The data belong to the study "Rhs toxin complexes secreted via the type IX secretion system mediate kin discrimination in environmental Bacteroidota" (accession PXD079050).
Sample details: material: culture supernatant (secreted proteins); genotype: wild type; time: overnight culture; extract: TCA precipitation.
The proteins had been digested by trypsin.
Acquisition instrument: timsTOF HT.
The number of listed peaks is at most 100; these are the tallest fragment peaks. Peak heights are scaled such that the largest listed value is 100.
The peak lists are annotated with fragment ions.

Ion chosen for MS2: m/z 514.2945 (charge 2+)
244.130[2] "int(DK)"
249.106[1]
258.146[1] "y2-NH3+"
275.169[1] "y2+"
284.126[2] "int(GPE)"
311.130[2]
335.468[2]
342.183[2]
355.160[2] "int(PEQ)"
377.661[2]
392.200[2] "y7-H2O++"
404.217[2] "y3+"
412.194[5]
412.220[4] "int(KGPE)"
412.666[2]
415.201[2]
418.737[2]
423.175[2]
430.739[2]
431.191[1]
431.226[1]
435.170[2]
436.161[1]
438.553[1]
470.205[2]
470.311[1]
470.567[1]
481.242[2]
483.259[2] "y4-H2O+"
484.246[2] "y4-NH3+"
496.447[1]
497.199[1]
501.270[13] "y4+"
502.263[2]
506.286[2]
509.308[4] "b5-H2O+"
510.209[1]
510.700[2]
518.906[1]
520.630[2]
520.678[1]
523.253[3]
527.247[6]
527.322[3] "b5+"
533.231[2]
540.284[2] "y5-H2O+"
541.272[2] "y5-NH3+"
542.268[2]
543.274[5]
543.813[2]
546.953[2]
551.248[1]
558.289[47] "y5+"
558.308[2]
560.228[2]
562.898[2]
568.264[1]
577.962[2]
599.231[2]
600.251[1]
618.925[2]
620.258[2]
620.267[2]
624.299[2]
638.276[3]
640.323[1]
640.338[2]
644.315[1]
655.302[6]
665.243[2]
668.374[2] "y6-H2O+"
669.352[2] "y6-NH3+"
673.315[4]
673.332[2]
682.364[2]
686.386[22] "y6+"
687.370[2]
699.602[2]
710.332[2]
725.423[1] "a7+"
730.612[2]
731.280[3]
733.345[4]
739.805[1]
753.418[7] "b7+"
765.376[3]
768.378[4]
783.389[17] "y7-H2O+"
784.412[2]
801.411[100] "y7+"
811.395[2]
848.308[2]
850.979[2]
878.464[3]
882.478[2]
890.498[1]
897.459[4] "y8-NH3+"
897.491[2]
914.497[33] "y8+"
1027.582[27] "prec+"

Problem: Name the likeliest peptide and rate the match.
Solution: LIDKGPEQK (0.99)